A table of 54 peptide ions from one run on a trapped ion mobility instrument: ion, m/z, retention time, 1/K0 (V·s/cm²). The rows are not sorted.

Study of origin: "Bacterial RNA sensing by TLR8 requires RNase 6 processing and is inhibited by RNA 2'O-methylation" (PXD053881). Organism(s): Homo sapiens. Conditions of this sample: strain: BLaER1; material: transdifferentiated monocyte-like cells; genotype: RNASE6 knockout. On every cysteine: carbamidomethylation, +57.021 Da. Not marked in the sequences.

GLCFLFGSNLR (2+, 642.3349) RT 79.4 min; 1/K0 = 0.963
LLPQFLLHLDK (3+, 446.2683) RT 76.3 min; 1/K0 = 0.772
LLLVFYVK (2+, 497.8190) RT 60.0 min; 1/K0 = 0.864
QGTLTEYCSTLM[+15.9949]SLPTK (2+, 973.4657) RT 64.5 min; 1/K0 = 1.136
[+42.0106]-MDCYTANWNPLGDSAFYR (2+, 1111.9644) RT 90.1 min; 1/K0 = 1.231
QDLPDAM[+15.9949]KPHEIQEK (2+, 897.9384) RT 15.5 min; 1/K0 = 1.102
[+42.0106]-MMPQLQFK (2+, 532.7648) RT 79.9 min; 1/K0 = 0.869
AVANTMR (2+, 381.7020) RT 5.9 min; 1/K0 = 0.738
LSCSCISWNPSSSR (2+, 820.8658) RT 45.6 min; 1/K0 = 1.024
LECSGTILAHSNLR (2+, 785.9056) RT 35.5 min; 1/K0 = 1.095
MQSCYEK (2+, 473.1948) RT 6.4 min; 1/K0 = 0.816
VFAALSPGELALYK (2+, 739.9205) RT 77.3 min; 1/K0 = 1.011
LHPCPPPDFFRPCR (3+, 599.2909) RT 45.4 min; 1/K0 = 0.856
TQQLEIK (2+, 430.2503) RT 14.4 min; 1/K0 = 0.792
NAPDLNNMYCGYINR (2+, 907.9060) RT 62.6 min; 1/K0 = 1.074
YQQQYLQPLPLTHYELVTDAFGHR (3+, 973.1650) RT 81.2 min; 1/K0 = 1.029
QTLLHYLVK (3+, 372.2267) RT 50.7 min; 1/K0 = 0.744
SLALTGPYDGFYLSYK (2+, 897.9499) RT 82.0 min; 1/K0 = 1.102
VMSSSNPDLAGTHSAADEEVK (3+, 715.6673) RT 26.6 min; 1/K0 = 0.919
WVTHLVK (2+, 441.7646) RT 20.8 min; 1/K0 = 0.806
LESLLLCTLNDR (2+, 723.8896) RT 73.5 min; 1/K0 = 1.007
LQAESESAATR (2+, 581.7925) RT 7.9 min; 1/K0 = 0.887
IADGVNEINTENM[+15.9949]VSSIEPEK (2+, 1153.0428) RT 75.8 min; 1/K0 = 1.245
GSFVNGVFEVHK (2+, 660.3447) RT 48.7 min; 1/K0 = 0.963
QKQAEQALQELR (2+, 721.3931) RT 9.9 min; 1/K0 = 0.994
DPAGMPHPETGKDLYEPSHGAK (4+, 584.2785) RT 28.9 min; 1/K0 = 0.872
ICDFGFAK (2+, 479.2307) RT 44.0 min; 1/K0 = 0.833
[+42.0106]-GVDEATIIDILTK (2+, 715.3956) RT 90.5 min; 1/K0 = 0.963
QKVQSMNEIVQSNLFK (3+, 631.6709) RT 62.0 min; 1/K0 = 0.844
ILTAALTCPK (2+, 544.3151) RT 38.9 min; 1/K0 = 0.908
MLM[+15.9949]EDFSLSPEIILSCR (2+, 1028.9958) RT 88.1 min; 1/K0 = 1.180
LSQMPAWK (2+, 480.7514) RT 36.3 min; 1/K0 = 0.809
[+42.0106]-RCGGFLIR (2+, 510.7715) RT 68.8 min; 1/K0 = 0.855
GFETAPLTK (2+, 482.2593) RT 28.1 min; 1/K0 = 0.820
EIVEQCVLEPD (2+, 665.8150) RT 58.4 min; 1/K0 = 0.953
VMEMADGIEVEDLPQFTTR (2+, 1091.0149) RT 82.1 min; 1/K0 = 1.206
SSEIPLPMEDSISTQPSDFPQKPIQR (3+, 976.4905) RT 72.0 min; 1/K0 = 0.993
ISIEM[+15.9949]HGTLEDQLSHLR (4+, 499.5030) RT 59.8 min; 1/K0 = 0.803
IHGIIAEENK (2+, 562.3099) RT 12.8 min; 1/K0 = 0.875
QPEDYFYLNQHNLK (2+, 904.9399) RT 51.8 min; 1/K0 = 1.140
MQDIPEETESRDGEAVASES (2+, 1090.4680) RT 38.1 min; 1/K0 = 1.154
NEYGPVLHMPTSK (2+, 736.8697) RT 40.3 min; 1/K0 = 0.999
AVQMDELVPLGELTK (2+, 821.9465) RT 81.9 min; 1/K0 = 1.065
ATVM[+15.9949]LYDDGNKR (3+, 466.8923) RT 15.9 min; 1/K0 = 0.756
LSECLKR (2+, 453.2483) RT 7.6 min; 1/K0 = 0.800
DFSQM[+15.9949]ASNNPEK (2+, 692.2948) RT 12.7 min; 1/K0 = 0.949
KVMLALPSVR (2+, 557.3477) RT 49.1 min; 1/K0 = 0.893
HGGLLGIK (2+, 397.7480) RT 19.0 min; 1/K0 = 0.785
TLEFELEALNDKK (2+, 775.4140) RT 63.5 min; 1/K0 = 1.079
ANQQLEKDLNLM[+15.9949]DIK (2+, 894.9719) RT 61.6 min; 1/K0 = 1.099
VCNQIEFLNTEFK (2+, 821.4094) RT 71.3 min; 1/K0 = 1.048
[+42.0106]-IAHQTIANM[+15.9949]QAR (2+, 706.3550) RT 20.1 min; 1/K0 = 0.982
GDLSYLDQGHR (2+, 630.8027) RT 25.4 min; 1/K0 = 0.950
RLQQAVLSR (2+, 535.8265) RT 11.0 min; 1/K0 = 0.910